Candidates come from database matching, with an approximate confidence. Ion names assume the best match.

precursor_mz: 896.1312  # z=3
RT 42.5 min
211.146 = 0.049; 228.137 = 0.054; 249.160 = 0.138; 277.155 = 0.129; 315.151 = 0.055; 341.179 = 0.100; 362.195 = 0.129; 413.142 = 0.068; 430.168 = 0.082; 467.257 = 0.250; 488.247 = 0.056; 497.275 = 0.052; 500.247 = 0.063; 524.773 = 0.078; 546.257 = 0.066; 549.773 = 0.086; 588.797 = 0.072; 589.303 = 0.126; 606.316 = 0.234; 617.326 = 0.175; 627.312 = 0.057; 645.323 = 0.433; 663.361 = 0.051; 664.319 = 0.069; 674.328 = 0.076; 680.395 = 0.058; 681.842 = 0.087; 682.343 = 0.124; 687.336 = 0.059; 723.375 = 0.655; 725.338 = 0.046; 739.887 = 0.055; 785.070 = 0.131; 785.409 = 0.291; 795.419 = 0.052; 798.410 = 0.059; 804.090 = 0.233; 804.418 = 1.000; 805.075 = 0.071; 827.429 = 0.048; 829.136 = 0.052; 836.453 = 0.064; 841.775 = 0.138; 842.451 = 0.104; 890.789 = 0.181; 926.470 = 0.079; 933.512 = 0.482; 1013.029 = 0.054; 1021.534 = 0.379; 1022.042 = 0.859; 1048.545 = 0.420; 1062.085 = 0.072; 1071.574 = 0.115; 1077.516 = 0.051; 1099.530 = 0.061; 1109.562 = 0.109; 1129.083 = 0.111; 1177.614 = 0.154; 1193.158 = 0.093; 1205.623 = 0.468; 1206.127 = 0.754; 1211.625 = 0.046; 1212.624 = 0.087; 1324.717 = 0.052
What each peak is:
  497.28 y4
  723.38 y6 +PE
  362.20 y6²⁺
  836.45 y7 +I
  933.51 y8 +P
  467.26 y8²⁺
  1048.55 y9 +D
  524.77 y9²⁺
  588.80 y10²⁺ +Q
  681.84 y11²⁺ +W
  1021.53 y17²⁺
  785.07 y20³⁺ +PDV
  1205.62 y21²⁺ +G
  841.78 y22³⁺ +L
  277.16 b2 +YL
  546.26 b5 +GPD
  645.32 b6 +V
  1211.63 b11
  1324.72 b12 +L
  1013.03 y17-NH3²⁺
  1062.09 y18-H2O²⁺
  627.31 b6-H2O
  249.16 a2
  617.33 a6
  430.17 internal-WQD
  680.40 internal-PQEVLL
  682.34 y11²⁺+i
  785.41 y20³⁺+i
  1022.04 y17²⁺+i
  1206.13 y21²⁺+i
Putative peptide: YLGPDVPQEVLLWQDPIPEVNHK, probability 99%
Modifications: none
Formula: C125H188N30O36
Precursor error: -3.2 ppm
Intensity explained: 64%
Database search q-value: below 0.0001
Precursor neutral mass: 2685.372 Da

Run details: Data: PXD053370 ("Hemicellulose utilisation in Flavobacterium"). Derived from Flavobacterium sp. F52. Conditions of this sample: strain: DSM2064 (UW101); material: whole cells; medium: minimal A medium with xyloglucan. The protease used was trypsin. The measurements were made on Orbitrap Fusion.